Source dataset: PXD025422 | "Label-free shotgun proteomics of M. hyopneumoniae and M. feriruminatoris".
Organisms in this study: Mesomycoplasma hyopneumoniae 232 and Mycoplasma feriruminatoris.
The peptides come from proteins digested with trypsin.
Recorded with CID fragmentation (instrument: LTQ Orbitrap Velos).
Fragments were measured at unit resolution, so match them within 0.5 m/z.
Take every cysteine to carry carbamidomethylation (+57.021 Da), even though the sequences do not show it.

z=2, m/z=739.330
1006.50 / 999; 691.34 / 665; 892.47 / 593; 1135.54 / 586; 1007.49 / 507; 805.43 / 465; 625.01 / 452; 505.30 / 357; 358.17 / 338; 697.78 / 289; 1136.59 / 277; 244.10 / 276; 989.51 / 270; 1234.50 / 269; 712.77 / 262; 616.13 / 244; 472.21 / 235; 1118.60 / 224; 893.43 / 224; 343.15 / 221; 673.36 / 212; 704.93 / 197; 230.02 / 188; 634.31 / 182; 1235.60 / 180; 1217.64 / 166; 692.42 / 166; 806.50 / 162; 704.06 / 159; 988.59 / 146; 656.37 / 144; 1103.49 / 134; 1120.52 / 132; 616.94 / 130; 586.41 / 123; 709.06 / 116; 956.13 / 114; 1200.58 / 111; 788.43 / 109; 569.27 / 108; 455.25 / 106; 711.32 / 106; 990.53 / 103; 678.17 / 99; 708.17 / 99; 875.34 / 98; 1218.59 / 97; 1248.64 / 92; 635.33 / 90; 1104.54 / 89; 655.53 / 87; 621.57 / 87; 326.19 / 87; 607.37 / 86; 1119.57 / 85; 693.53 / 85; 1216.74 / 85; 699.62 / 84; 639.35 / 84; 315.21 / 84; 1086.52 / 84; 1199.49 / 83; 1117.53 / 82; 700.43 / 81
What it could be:
1. DNLENSNGEFNPK: firm, 99%
Molecular formula: C61H92N18O25
Calculated monoisotopic mass: 1476.6481 Da
Bond coverage: 10 of 12
Protein: DNA methylase N-4/N-6 domain-containing protein (mhp400, Q600Q5)
Protein positions: 132-144
Organism: Mesomycoplasma hyopneumoniae
Residues the ladder does not order: D1-N2, P12-K13
Ion assignments:
1006.50 / 999 (y9+); 691.34 / 665 (y6+); 892.47 / 593 (y8+); 1135.54 / 586 (y10+); 1007.49 / 507 (y9+ iso1); 805.43 / 465 (y7+); 625.01 / 452 (y11++); 505.30 / 357 (y4+); 358.17 / 338 (y3+); 697.78 / 289 (?); 1136.59 / 277 (y10+ iso1); 244.10 / 276 (y2+); 989.51 / 270 (?); 1234.50 / 269 (b11+); 712.77 / 262 (?); 616.13 / 244 (?); 472.21 / 235 (b4+); 1118.60 / 224 (?); 893.43 / 224 (y8+ iso1); 343.15 / 221 (b3+); 673.36 / 212 (b6+ or y6-H2O+); 704.93 / 197 (?); 230.02 / 188 (b2+); 634.31 / 182 (y5+); 1235.60 / 180 (b11+ iso1); 1217.64 / 166 (?); 692.42 / 166 (y6+ iso1); 806.50 / 162 (y7+ iso1); 704.06 / 159 (?); 988.59 / 146 (?); 656.37 / 144 (?); 1103.49 / 134 (b10-NH3+); 1120.52 / 132 (b10+); 616.94 / 130 (?); 586.41 / 123 (?); 709.06 / 116 (?); 956.13 / 114 (?); 1200.58 / 111 (?); 788.43 / 109 (?); 569.27 / 108 (b5-NH3+); 455.25 / 106 (b4-NH3+); 711.32 / 106 (?); 990.53 / 103 (?); 678.17 / 99 (?); 708.17 / 99 (?); 875.34 / 98 (?); 1218.59 / 97 (?); 1248.64 / 92 (y11+); 635.33 / 90 (y5+ iso1); 1104.54 / 89 (b10-NH3+ iso1); 655.53 / 87 (?); 621.57 / 87 (?); 326.19 / 87 (b3-NH3+); 607.37 / 86 (?); 1119.57 / 85 (?); 693.53 / 85 (?); 1216.74 / 85 (?); 699.62 / 84 (?); 639.35 / 84 (?); 315.21 / 84 (a3+); 1086.52 / 84 (?); 1199.49 / 83 (?); 1117.53 / 82 (y10-H2O+); 700.43 / 81 (?)